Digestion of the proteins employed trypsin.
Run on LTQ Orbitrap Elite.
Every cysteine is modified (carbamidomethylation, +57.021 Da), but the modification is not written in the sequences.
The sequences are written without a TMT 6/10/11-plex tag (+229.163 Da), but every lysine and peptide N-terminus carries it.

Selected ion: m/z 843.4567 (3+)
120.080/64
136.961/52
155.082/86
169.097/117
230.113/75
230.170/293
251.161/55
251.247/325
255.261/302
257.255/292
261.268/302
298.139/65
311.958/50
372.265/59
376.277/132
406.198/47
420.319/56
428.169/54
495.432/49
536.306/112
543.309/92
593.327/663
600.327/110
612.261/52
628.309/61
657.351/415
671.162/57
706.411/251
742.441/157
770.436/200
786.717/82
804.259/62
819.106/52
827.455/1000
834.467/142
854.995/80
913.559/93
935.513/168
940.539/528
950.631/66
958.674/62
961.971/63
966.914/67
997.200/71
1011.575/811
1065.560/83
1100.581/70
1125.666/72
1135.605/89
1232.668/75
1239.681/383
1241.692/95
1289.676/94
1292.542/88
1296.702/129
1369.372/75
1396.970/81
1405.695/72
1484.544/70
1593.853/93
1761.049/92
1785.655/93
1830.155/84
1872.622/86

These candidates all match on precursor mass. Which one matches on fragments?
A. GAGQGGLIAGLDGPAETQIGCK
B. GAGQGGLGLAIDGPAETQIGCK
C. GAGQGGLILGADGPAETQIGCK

Answer: B, GAGQGGLGLAIDGPAETQIGCK.

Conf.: very strong
Annotated peaks: 827.455 (b8) | 1011.575 (b10) | 593.327 (y3) | 940.539 (b9) | 657.351 (b6) | 1239.681 (b12) | 230.170 (whole tag) | 706.411 (y4) | 770.436 (b7) | 935.513 (y6) | 742.441 (a7) | 834.467 (y5) | 376.277 (y1) | 1296.702 (b13) | 169.097 (internal PA) | 536.306 (y2) | 600.327 (b5) | 1289.676 (y10) | 1593.853 (b16) | 543.309 (b4) | 1135.605 (y8) | 155.082 (internal GP) | 1232.668 (y9) | 230.113 (internal TQ) | 298.139 (internal PAE)